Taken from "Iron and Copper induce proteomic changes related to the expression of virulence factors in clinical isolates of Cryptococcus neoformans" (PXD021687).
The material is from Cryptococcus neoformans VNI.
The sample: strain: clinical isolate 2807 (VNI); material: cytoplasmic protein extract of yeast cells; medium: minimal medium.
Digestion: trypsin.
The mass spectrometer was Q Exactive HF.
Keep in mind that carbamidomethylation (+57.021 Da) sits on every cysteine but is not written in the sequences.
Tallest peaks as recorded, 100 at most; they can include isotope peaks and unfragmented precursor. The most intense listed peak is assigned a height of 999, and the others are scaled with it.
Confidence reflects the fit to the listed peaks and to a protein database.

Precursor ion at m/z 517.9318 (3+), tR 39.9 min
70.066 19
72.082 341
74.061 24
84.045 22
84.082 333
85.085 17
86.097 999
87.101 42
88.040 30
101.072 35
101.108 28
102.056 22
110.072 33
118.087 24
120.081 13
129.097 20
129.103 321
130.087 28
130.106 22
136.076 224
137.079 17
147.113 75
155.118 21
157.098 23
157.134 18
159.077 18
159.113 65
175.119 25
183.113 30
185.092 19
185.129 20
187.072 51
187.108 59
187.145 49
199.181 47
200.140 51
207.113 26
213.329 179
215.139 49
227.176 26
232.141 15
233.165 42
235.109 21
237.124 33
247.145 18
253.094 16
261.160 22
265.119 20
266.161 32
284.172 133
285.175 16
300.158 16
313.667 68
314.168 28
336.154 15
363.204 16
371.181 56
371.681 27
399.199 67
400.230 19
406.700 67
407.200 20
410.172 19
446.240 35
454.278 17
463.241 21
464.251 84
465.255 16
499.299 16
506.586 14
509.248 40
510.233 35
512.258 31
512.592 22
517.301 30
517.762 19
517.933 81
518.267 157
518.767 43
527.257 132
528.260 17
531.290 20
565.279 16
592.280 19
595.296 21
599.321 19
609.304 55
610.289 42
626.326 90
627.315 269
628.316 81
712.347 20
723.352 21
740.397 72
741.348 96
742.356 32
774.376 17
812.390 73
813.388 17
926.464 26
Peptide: KAYTYLADVQDHK
Certainty: firm
Monoisotopic mass: 1550.7729 Da; Precursor error: +0.4 ppm; Intensity explained: 81%; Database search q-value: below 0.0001; Taxon: Cryptococcus neoformans; Order not shown by the fragments: none
Fragment ions:
- 72.08: imm(V)
- 74.06: y1²⁺
- 84.05: imm(Q-NH3)
- 84.08: imm(K-NH3)
- 85.09: imm(K-NH3)+i
- 86.10: imm(L/I)
- 87.10: imm(L/I)+i
- 88.04: imm(D)
- 101.07: imm(Q)
- 101.11: a1
- 110.07: imm(H)
- 129.10: y1-H2O
- 130.09: y1-NH3
- 130.11: y1-H2O+i
- 136.08: imm(Y)
- 137.08: imm(Y)+i
- 147.11: y1
- 157.13: internal LA-CO
- 159.08: internal AD-CO
- 183.11: b2-NH3
- 185.13: internal LA
- 187.07: internal AD
- 200.14: b2
- 207.11: internal AY-CO
- 235.11: internal AY
- 237.12: internal YT-CO
- 253.09: internal DH
- 265.12: internal YT
- 266.16: y2-H2O
- 284.17: y2
- 285.18: y2+i
- 300.16: internal LAD
- 313.67: y5²⁺
- 314.17: y5²⁺+i
- 336.15: internal AYT
- 363.20: b3
- 371.18: y6²⁺
- 371.68: y6²⁺+i
- 399.20: y3
- 406.70: y7²⁺
- 407.20: y7²⁺+i
- 446.24: b4-H2O
- 463.24: y8²⁺
- 464.25: b4
- 465.26: b4+i
- 509.25: y4-H2O
- 510.23: y4-NH3
- 512.26: precursor-NH3³⁺
- 512.59: precursor-NH3³⁺+i
- 517.93: precursor³⁺
- 527.26: y4
- 528.26: y4+i
- 595.30: y10²⁺
- 599.32: a5
- 609.30: b5-H2O
- 610.29: b5-NH3
- 626.33: y5
- 627.32: b5
- 628.32: b5+i
- 712.35: y12²⁺
- 740.40: b6
- 741.35: y6
- 742.36: y6+i
- 812.39: y7
- 813.39: y7+i
- 926.46: b8